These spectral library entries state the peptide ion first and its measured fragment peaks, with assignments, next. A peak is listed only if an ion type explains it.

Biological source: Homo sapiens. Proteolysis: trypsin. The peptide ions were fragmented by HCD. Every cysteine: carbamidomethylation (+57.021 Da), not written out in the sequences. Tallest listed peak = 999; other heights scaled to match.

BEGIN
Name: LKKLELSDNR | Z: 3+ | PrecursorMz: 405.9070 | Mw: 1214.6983
mz  height  annotation
102.055  36  E immonium
175.119  152  y1
242.186  82  b2
246.114  74  y4++
257.195  95  int. KK
272.134  83  y2-NH3
289.162  792  y2
297.700  48  b5-H2O++
370.281  93  b3
399.902  70  p-H2O+++
404.189  291  y3
478.762  44  y8-H2O++
479.254  51  y8-NH3++
483.361  42  b4
484.313  42  int. KLEL
487.767  229  y8++
491.220  999  y4
499.324  63  int. KKLE
542.808  60  y9-H2O++
543.308  69  y9-H2O++ isotope
551.814  479  y9++
584.416  41  a5
594.398  65  b5-H2O
604.304  328  y5
612.408  272  b5
715.335  63  y6-H2O
733.346  266  y6
846.431  418  y7
974.526  77  y8
END
Confidence in the match: near certain, 99%